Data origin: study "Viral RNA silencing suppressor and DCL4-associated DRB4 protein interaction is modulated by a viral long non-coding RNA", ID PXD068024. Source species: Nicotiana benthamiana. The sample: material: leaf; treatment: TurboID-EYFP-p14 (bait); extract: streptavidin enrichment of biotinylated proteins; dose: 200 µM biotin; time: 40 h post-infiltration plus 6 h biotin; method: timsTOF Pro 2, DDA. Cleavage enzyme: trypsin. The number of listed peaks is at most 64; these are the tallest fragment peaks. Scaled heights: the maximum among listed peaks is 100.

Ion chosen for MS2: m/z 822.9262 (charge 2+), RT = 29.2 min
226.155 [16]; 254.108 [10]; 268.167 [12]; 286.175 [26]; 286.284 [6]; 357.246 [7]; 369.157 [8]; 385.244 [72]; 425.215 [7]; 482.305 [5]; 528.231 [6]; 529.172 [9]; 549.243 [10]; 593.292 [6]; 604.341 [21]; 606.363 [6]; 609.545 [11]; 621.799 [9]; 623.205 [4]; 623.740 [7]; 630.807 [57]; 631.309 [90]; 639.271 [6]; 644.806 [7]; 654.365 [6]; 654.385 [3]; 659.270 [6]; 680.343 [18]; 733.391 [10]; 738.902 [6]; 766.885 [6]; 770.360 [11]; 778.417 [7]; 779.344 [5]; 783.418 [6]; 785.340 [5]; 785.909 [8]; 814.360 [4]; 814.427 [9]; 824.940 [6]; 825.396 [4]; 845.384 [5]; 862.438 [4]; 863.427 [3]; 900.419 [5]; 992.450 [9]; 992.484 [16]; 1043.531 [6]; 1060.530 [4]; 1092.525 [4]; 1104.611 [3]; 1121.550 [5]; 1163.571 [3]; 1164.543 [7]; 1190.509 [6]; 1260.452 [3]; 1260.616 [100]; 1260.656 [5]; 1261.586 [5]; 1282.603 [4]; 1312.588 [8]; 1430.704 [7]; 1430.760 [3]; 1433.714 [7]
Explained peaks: 604.341 [y5], 733.391 [y6], 862.438 [y7], 1092.525 [y9], 1163.571 [y10], 1260.616 [y11], 630.807 [y11^2], 680.343 [y12^2], 1430.704 [y13], 286.175 [b3], 385.244 [b4], 482.305 [b5], 654.385 [b7], 783.418 [b8], 621.799 [y11-H2O^2], 268.167 [b3-H2O], 814.427 [precursor-NH3^2], 528.231 [internal PATEE]
ID: ITAVPATEEEIWGTK, probability 99%
Modifications: none; Elemental formula: C74H117N17O25; Error: -1.7 ppm; Matched intensity: 49%; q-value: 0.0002